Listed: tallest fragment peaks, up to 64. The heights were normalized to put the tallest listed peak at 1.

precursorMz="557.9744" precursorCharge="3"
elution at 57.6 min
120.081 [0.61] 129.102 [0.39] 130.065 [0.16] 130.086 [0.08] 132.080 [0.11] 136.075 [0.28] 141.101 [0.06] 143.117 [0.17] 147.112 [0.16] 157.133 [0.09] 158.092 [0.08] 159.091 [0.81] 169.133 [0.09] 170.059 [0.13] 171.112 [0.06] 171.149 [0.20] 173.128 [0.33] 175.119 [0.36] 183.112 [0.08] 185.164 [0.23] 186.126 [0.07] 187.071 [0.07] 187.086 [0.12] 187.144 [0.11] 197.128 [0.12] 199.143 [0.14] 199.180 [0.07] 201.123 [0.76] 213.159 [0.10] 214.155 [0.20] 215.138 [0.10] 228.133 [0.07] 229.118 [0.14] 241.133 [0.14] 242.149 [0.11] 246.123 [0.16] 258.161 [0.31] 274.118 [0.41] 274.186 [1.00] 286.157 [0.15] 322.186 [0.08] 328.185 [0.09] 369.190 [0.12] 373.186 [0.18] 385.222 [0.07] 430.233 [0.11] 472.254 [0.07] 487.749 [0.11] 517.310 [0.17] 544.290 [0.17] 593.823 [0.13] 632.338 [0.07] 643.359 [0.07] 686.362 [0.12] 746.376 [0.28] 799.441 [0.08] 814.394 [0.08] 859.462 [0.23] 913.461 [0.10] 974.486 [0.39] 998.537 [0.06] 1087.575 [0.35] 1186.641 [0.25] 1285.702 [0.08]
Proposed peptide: ISWVVLDINDKDVR - 0.99
Modifications: none | Monoisotopic mass: 1670.8992 Da | Precursor mass error: +1.3 ppm | Backbone bonds with an ion: 11 of 13 | Protein match: Uncharacterized protein (PTTT1_LOCUS3118, A0A8J9TDB0) | Protein positions: 647-660 | Taxon: Phaeodactylum tricornutum | Precursor neutral mass: 1670.901 Da
Marked peaks: 158.092 = y1-NH3 | 159.091 = immonium W | 171.149 = VV-CO internal | 173.128 = a2 | 175.119 = y1 | 183.112 = b2-H2O | 185.164 = VL-CO internal | 199.143 = VV internal | 201.123 = b2 | 213.159 = VL internal | 228.133 = IN internal | 229.118 = LD internal | 246.123 = SW-CO internal | 258.161 = WV-CO internal | 274.118 = SW internal | 274.186 = y2 | 286.157 = WV internal | 328.185 = VLD internal | 369.190 = b3-H2O | 373.186 = SWV internal | 385.222 = WVV internal | 430.233 = y7²⁺ | 472.254 = SWVV internal | 487.749 = y8²⁺ | 517.310 = y4 | 544.290 = y9²⁺ | 593.823 = y10²⁺ | 632.338 = y5 | 643.359 = y11²⁺ | 746.376 = y6 | 859.462 = y7 | 974.486 = y8 | 1087.575 = y9 | 1186.641 = y10 | 1285.702 = y11

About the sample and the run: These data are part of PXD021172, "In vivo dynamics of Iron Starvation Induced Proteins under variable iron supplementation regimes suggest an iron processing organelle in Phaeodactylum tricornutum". The origin of the sample is Phaeodactylum tricornutum. The sample: material: cells. The digestion used trypsin. Tandem mass spectra were obtained on Q Exactive Plus.